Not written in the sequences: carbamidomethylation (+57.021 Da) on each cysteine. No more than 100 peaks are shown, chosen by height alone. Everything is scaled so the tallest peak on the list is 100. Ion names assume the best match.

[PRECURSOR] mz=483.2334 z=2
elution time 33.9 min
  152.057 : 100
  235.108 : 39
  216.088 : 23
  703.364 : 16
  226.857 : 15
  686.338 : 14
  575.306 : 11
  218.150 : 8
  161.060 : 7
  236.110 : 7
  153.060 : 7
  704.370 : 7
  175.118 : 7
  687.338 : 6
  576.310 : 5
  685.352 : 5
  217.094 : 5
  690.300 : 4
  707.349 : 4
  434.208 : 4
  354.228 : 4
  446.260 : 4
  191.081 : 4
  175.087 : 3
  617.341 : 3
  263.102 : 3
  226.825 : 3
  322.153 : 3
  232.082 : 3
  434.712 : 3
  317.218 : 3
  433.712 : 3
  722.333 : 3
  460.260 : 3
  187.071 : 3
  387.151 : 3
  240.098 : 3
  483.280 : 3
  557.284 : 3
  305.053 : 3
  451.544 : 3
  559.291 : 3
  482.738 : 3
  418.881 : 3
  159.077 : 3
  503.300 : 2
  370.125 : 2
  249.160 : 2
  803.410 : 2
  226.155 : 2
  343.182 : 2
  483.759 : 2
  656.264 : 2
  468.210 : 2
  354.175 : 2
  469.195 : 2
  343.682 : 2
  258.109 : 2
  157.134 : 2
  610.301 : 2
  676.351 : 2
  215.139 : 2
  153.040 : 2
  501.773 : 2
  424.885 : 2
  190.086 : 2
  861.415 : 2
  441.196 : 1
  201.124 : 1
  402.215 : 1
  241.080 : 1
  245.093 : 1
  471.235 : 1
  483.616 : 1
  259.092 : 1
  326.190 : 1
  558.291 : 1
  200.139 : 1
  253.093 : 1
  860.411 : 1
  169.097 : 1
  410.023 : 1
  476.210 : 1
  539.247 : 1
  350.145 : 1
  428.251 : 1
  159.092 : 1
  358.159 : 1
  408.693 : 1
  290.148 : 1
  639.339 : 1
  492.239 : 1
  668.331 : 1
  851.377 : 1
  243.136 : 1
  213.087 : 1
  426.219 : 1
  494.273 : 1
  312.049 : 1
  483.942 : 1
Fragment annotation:
* 235.108 = a2
* 703.364 = y6
* 686.338 = y6-NH3
* 575.306 = y5
* 218.150 = y2
* 236.110 = a2 iso1
* 704.370 = y6 iso1
* 687.338 = y6-NH3 iso1
* 576.310 = y5 iso1
* 685.352 = y6-H2O
* 446.260 = y4
* 263.102 = b2
* 317.218 = y3
* 387.151 = int QEE
* 557.284 = y5-H2O
* 343.182 = y6-H2O++
* 343.682 = y6-H2O++ iso1
* 201.124 = y2-NH3
* 245.093 = b2-H2O
* 558.291 = y5-H2O iso1
* 200.139 = y2-H2O
* 428.251 = y4-H2O
* 358.159 = int EEV
Proposed peptide: DFQEEVAK
Match probability: 99%
Mass error: +2.1 ppm; Intensity explained: 32%; Bond coverage: 5 of 7; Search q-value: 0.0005; Protein: Formate dehydrogenase-O iron-sulfur subunit (fdoH, P0AAJ5); Taxon: Escherichia coli; Order taken from the database: D1-F2, A7-K8

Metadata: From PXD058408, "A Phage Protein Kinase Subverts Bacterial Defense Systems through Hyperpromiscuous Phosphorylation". The sample was prepared from Escherichia coli. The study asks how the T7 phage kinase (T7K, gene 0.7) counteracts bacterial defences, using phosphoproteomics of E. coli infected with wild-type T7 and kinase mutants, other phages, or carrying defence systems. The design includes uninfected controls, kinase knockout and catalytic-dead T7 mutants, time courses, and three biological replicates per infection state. Protein digestion was performed with trypsin. The spectra were recorded with HCD fragmentation.